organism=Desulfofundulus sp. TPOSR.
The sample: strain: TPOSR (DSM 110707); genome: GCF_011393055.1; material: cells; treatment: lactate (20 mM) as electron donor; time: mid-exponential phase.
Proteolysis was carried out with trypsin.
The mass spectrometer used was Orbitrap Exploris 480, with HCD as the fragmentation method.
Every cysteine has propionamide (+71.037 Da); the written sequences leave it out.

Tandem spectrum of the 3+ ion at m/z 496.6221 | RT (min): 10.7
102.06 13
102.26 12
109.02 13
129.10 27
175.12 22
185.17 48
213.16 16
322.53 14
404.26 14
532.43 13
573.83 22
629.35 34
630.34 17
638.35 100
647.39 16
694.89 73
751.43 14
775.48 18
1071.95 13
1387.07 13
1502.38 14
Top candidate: VLEEEIKKDKTR
Certainty: secure, 99%
Modified residues: none
Elemental formula: C64H114N18O22
Monoisotopic mass: 1486.8355 Da
Mass error: +6.0 ppm
Share of listed intensity explained: 71%
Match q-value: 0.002
From protein: Ribonuclease G (SAMN02745219_01481, A0A1M6FIM5)
Neutral mass: 1486.844 Da
Identified fragments:
ion	m/z
imm(E)	102.06
y(1)	175.12
a(2)	185.17
b(2)	213.16
y(3)	404.26
y(9)^2+	573.83
y(10)-H2O^2+	629.35
y(10)^2+	638.35
y(5)	647.39
y(11)^2+	694.89
y(6)	775.48